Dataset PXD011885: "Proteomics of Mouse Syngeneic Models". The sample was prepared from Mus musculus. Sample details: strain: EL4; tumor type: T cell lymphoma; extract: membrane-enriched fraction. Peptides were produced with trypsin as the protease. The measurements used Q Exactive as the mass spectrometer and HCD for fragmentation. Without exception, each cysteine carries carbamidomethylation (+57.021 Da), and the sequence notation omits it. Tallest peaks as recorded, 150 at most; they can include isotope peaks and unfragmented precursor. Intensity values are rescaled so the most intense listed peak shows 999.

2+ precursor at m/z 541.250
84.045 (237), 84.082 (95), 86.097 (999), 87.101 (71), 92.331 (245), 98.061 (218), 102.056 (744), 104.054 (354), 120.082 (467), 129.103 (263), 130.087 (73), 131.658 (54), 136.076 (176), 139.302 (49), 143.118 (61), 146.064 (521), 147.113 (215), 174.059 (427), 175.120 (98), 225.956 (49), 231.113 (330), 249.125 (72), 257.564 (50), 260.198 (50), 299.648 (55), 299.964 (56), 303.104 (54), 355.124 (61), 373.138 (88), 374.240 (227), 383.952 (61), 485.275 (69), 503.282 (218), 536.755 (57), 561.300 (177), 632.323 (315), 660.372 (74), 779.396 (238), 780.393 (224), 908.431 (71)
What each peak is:
147.113,y1
260.198,y2
374.240,y3
503.282,y4
632.323,y5
779.396,y6
908.431,y7
174.059,b1
303.104,b2
129.103,y1-H2O
130.087,y1-NH3
485.275,y4-H2O
146.064,a1
355.124,int(EEN-H2O)
373.138,int(EEN)
84.045,immonium E-H2O
84.082,immonium K-NH3
86.097,immonium L/I
102.056,immonium E
104.054,immonium M
120.082,immonium F
87.101,immonium L/I+i
780.393,y6+i
Sequence: (+42.01)-MEFEENLK - almost certain, 99%
Modified residues: acetylation on the N-terminus
Elemental formula: C47H72N10O17S
Calculated monoisotopic mass: 1080.4798 Da
Backbone bonds with an ion: 7 of 7
From protein: ATP-dependent translocase ABCB1 (Abcb1b, P06795)
Species: Mus musculus
Measured neutral mass: 1080.485 Da
Stretches of unproven order: none